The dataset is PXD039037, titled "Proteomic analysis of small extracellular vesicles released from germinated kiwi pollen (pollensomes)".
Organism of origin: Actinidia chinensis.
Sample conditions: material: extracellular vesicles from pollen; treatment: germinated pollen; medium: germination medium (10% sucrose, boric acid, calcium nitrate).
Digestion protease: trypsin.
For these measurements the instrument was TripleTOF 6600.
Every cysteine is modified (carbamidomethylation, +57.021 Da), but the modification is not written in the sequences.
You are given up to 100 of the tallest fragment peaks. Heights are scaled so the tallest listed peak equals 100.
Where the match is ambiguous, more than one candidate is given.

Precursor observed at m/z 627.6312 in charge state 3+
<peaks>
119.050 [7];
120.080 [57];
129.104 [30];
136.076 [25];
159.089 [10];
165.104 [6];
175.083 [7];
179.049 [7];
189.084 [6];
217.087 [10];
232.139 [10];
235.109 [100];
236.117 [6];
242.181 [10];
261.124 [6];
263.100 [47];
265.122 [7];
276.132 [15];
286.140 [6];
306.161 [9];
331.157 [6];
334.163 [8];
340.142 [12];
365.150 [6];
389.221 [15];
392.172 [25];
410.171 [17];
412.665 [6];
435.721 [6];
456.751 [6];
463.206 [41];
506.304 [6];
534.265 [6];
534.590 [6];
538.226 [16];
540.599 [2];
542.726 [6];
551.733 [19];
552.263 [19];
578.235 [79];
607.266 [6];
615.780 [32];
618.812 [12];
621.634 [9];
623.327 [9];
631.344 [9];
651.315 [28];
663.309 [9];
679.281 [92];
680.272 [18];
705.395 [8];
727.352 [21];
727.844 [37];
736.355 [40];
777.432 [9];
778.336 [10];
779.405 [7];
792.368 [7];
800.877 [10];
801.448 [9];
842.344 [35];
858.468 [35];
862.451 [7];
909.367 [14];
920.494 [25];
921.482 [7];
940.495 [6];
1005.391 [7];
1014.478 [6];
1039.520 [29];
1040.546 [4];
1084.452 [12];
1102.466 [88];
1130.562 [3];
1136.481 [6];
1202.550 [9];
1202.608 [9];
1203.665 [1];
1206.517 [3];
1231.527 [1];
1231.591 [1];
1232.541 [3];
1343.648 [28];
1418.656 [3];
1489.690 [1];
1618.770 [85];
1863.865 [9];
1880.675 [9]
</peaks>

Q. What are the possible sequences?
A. {"DFFQLKPYYTDACGR": 0.90}

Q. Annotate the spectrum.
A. 120.08 (imm. F) | 136.08 (imm. Y) | 232.14 (y(2)) | 235.11 (a(2)) | 261.12 (PY internal) | 263.10 (b(2)) | 276.13 (FQ internal) | 340.14 (y(6)²⁺) | 392.17 (y(3)) | 410.17 (b(3)) | 412.67 (y(7)-H2O²⁺) | 463.21 (y(4)) | 538.23 (b(4)) | 542.73 (y(9)-H2O²⁺) | 551.73 (y(9)²⁺) | 578.24 (y(5)) | 607.27 (y(10)-NH3²⁺) | 615.78 (y(10)²⁺) | 621.63 (p-H2O³⁺) | 651.32 (b(5)) | 663.31 (y(11)-H2O²⁺) | 679.28 (y(6)) | 727.35 (y(12)-H2O²⁺) | 727.84 (y(12)-NH3²⁺) | 736.36 (y(12)²⁺) | 779.41 (b(6)) | 800.88 (y(13)-H2O²⁺) | 842.34 (y(7)) | 858.47 (b(7)-H2O) | 1005.39 (y(8)) | 1039.52 (b(8)) | 1084.45 (y(9)-H2O) | 1102.47 (y(9)) | 1202.61 (b(9)) | 1343.65 (y(11)) | 1418.66 (b(11)) | 1489.69 (b(12)) | 1618.77 (y(13))

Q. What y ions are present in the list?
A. y2, y3, y4, y5, y6, y7, y8, y9, y10, y11, y12 and y13.